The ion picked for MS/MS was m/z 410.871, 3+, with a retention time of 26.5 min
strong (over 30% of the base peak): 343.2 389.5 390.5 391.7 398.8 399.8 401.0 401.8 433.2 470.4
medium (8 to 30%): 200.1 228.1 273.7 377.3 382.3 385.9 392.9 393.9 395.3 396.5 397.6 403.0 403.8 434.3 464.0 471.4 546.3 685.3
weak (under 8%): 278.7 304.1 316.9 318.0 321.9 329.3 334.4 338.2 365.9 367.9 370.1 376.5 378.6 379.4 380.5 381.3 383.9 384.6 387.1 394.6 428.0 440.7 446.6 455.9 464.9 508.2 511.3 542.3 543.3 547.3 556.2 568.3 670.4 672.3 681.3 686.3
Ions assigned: 304.1: y2, 433.2: y3, 546.3: y4, 273.7: y4²⁺, 556.2: b5, 685.3: b6, 343.2: b6²⁺, 399.8: b7²⁺, 434.3: y3 iso1, 547.3: y4 iso1, 686.3: b6 iso1
ID: KPSDQEIEER
Match confidence: 98%
PTMs: none | Chemical formula: C50H83N15O21 | Theoretical neutral mass: 1229.5888 Da | Matched intensity: 26% | Bonds covered: 4 of 9 | Measured neutral mass: 1229.591 Da

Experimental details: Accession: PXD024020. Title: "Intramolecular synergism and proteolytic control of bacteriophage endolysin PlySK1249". Species listed for the study: Streptococcus agalactiae FSL S3-026 and Streptococcus dysgalactiae subsp. equisimilis SK1249. Protein digestion was performed with trypsin. Expect fragment mass errors of up to 0.5 m/z.